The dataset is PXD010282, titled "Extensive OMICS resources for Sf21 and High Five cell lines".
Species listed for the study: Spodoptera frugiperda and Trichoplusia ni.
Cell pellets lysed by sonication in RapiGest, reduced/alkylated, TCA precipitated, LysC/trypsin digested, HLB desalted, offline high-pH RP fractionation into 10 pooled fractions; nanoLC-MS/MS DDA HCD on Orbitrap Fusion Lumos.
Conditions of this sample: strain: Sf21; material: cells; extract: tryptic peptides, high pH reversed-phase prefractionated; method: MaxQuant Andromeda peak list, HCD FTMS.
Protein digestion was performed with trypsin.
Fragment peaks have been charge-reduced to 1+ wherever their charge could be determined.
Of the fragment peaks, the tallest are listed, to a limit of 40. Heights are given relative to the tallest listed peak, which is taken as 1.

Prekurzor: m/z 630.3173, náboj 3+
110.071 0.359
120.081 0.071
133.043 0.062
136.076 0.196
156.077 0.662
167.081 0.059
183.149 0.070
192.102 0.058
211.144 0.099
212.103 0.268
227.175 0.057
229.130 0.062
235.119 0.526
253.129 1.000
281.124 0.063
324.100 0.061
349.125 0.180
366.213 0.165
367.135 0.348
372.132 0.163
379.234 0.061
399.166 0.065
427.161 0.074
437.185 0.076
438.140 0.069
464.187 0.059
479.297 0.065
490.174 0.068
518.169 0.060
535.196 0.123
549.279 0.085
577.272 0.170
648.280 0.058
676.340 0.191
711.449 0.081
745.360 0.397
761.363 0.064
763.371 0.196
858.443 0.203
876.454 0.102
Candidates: {"NDHPLVSLPNC[+57.0215]YILPH": 0.99}
Mods: carbamidomethylation on C11
Theoretical neutral mass: 1887.9302 Da
Precursor error: -0.0 ppm
Intensity explained: 89%
Bond coverage: 10 of 15
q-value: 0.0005
Precursor neutral mass: 1887.930 Da
Specificity: one end was not made by the enzyme
Stretches of unproven order: N1-H3, P9-Y12
What each peak is: [(110.071, "immonium H"), (133.043, "immonium C(cam)"), (136.076, "immonium Y"), (156.077, "y(1)+"), (183.149, "int PL-CO"), (211.144, "int PL"), (212.103, "int PN"), (227.175, "int IL"), (235.119, "y(2)-H2O+"), (253.129, "y(2)+"), (324.100, "int C[+57.0215]Y"), (349.125, "b(3)-H2O+"), (366.213, "y(3)+"), (367.135, "b(3)+"), (372.132, "int PNC[+57.0215]"), (437.185, "int C[+57.0215]YI"), (438.140, "int NC[+57.0215]Y"), (464.187, "b(4)+"), (479.297, "y(4)+"), (535.196, "int PNC[+57.0215]Y"), (549.279, "a(5)+"), (577.272, "b(5)+"), (648.280, "int PNC[+57.0215]YI"), (676.340, "b(6)+"), (745.360, "b(7)-H2O+"), (761.363, "int PNC[+57.0215]YIL"), (763.371, "b(7)+"), (858.443, "b(8)-H2O+"), (876.454, "b(8)+")]